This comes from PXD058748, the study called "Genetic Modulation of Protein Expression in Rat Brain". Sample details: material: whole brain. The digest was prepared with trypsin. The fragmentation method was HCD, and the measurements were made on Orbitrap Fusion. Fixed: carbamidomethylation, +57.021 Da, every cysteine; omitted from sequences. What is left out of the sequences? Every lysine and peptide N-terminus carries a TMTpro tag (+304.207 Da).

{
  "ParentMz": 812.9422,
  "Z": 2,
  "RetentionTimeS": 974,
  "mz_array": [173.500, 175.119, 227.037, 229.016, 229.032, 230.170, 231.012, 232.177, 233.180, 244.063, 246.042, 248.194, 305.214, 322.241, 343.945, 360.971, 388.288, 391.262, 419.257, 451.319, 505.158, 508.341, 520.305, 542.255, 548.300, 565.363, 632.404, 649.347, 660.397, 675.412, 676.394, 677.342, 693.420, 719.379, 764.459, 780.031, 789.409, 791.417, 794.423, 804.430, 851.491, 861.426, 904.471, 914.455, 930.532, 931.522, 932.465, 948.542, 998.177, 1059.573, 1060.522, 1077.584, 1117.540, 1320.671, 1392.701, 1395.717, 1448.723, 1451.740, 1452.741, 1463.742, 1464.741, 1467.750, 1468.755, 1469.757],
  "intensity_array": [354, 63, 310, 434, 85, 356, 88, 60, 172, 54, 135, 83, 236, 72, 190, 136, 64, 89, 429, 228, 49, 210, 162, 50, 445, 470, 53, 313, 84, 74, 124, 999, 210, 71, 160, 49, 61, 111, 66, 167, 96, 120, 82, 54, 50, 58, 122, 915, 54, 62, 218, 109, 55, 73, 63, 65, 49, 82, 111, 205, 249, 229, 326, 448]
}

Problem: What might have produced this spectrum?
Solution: NEEPSAQGGK [confident, 99%]

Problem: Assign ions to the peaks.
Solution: {"305.214": "cleaved tag", "391.262": "a1", "419.257": "b1", "451.319": "y1", "508.341": "y2", "520.305": "a2", "548.300": "b2", "565.363": "y3", "649.347": "a3", "675.412": "y4-H2O", "676.394": "y4-NH3", "677.342": "b3", "693.420": "y4", "764.459": "y5", "804.430": "parent-NH3^2+", "851.491": "y6", "861.426": "b5", "904.471": "a6", "914.455": "b6-H2O", "930.532": "y7-H2O", "931.522": "y7-NH3", "932.465": "b6", "948.542": "y7", "1059.573": "y8-H2O", "1060.522": "b7", "1077.584": "y8", "1117.540": "b8"}